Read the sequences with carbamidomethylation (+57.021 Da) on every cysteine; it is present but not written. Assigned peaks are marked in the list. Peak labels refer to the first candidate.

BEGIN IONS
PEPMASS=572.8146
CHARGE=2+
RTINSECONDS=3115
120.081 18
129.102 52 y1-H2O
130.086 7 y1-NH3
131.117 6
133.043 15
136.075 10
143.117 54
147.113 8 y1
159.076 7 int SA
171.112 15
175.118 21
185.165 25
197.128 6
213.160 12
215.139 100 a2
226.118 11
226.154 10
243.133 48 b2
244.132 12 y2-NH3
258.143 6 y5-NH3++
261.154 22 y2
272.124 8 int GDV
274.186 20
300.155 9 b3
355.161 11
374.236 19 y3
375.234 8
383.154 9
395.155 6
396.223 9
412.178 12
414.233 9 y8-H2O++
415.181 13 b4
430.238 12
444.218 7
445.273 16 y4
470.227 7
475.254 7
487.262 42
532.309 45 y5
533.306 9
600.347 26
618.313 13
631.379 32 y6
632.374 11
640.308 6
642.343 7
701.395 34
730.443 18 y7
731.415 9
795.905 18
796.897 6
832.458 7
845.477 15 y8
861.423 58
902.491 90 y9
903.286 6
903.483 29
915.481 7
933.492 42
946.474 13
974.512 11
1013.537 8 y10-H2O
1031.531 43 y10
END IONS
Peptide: IEGDVVSALNK (0.99)
Modifications: none | Elemental formula: C49H85N13O18 | Backbone bonds with an ion: 10 of 10 | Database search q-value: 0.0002 | Observed mass: 1143.615 Da | Specificity: one end was not made by the enzyme

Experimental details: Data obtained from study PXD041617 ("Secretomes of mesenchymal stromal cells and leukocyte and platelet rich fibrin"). Source species: Homo sapiens. Experimental condition: material: L-PRF conditioned medium; extract: conditioned medium, 3 kDa ultrafiltration. The protease here was trypsin. The instrument in this experiment was LTQ Orbitrap Elite; ions were fragmented by HCD.